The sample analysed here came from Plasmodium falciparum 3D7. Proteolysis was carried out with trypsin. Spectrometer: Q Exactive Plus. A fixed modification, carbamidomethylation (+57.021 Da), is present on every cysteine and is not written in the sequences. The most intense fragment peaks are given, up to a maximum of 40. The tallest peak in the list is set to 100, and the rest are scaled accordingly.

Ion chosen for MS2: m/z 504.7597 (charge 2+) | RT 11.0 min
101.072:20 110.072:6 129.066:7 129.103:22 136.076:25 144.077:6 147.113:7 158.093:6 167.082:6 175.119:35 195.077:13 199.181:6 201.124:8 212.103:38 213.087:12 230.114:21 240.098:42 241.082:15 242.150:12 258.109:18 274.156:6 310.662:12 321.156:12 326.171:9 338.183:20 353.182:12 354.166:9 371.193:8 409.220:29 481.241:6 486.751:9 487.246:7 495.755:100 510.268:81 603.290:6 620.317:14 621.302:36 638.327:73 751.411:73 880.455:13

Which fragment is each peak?
y1+ (175.12) | y2+ (338.18) | y3+ (409.22) | y4+ (510.27) | y5+ (638.33) | y6+ (751.41) | y7+ (880.46) | b2+ (258.11) | b3+ (371.19) | y1-NH3+ (158.09) | y2-NH3+ (321.16) | y5-H2O+ (620.32) | y5-NH3+ (621.30) | y5-H2O++ (310.66) | b2-H2O+ (240.10) | b2-NH3+ (241.08) | b3-H2O+ (353.18) | b3-NH3+ (354.17) | b4-H2O+ (481.24) | a1+ (101.07) | a2+ (230.11) | prec-H2O++ (495.76) | int IQ (242.15) | immonium Y (136.08)

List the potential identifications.
QEIQTAYR [high]

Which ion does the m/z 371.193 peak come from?
The identity of the m/z 371.193 peak is b3+: the first 3 residues (QEI), charge 1+.

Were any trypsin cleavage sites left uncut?
None.

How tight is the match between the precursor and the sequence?
A theoretical m/z of 504.7591 puts the error at +1.2 ppm.